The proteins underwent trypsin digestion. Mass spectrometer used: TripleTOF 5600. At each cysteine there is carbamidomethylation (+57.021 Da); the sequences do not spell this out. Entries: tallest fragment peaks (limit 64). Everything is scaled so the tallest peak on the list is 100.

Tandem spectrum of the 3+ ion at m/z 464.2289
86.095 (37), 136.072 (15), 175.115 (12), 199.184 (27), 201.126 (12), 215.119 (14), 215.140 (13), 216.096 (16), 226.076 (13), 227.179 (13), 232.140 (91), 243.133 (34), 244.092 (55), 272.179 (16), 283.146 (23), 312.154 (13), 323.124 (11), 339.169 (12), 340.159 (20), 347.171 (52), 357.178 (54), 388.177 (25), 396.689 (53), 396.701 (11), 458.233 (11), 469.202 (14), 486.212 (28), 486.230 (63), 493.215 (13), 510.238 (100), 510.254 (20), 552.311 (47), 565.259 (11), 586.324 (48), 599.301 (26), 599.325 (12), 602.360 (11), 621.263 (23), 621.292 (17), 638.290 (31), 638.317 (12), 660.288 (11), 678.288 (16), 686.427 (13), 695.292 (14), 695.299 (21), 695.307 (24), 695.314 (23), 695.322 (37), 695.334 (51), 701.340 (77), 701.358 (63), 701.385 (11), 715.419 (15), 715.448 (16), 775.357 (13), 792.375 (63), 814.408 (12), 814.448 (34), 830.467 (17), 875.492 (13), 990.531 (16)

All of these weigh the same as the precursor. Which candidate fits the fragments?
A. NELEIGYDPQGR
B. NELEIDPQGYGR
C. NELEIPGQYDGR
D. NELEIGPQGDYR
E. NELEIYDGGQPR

The answer is NELEIPGQYDGR, option C.

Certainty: 0.99
Marked peaks: 510.238 [y4], 232.140 [y2], 792.375 [y7], 244.092 [b2], 357.178 [b3], 396.689 [y7^2+], 347.171 [y3], 86.095 [imm L/I], 243.133 [int(EL)], 638.290 [y5], 486.212 [b4], 599.301 [b5], 388.177 [y7-17^2+], 695.314 [y6], 621.263 [y5-17], 216.096 [a2], 678.288 [y6-17], 469.202 [b4-17], 215.140 [int(EL-28)], 339.169 [b3-18]